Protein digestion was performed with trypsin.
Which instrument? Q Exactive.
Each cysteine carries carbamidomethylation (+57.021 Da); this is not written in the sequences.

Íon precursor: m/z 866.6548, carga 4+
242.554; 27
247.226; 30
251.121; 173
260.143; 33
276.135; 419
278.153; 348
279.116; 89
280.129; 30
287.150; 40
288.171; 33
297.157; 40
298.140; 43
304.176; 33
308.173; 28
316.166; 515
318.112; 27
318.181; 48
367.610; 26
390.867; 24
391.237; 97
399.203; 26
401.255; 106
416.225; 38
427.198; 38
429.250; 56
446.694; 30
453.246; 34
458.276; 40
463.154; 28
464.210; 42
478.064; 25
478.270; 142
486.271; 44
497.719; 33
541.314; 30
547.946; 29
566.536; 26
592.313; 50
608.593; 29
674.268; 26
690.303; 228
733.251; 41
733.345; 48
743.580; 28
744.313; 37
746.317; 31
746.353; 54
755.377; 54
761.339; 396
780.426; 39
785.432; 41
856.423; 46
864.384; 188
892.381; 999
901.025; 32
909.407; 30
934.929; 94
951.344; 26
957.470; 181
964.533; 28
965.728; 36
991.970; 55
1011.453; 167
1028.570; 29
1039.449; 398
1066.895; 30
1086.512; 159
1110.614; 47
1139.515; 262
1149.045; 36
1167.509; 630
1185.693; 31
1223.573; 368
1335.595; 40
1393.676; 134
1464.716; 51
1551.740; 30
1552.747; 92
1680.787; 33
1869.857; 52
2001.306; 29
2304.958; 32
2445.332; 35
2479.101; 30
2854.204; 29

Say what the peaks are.
278.153 [y2 +MK], 391.237 [y3 +I], 478.270 [y4 +S], 592.313 [y5 +N], 755.377 [y6 +Y], 856.423 [y7 +T], 957.470 [y8 +T], 1086.512 [y9 +E], 1223.573 [y10 +H], 1393.676 [y12 +GI], 1464.716 [y13 +A], 1551.740 [y14 +S], 1680.787 [y15 +E], 934.929 [y17 2+ +GM], 1149.045 [y21 2+], 304.176 [b2 +FR], 464.210 [b3 +C], 690.303 [b5 +PE], 761.339 [b6 +A], 892.381 [b7 +M], 446.694 [b7 2+], 1039.449 [b8 +F], 1167.509 [b9 +Q], 1335.595 [b11 +PA], 260.143 [y2-H2O], 287.150 [b2-NH3], 744.313 [b6-NH3], 733.345 [a6], 864.384 [a7], 1011.453 [a8], 1139.515 [a9], 251.121 [internal MF-CO], 276.135 [internal FQ], 279.116 [internal MF], 280.129 [internal PEA-H2O], 297.157 [internal QPA], 298.140 [internal PEA], 308.173 [internal GIH], 316.166 [internal PAF], 318.112 [internal GME], 318.181 [internal FLG], 429.250 [internal PAFL], 486.271 [internal PAFLG]

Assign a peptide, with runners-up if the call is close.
{"FRCPEAMFQPAFLGMESAGIHETTYNSIMK": "99%"}

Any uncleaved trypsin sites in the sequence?
1, on the C-terminal side of R2.

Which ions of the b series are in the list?
b2, b3, b5, b6, b7, b8, b9 and b11.

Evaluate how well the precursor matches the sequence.
The m/z calculates to 866.6540, so the error is +0.9 ppm.

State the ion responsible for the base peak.
m/z: 892.381 | Ion: b7 | Description: the first 7 residues (FRCPEAM), charge 1+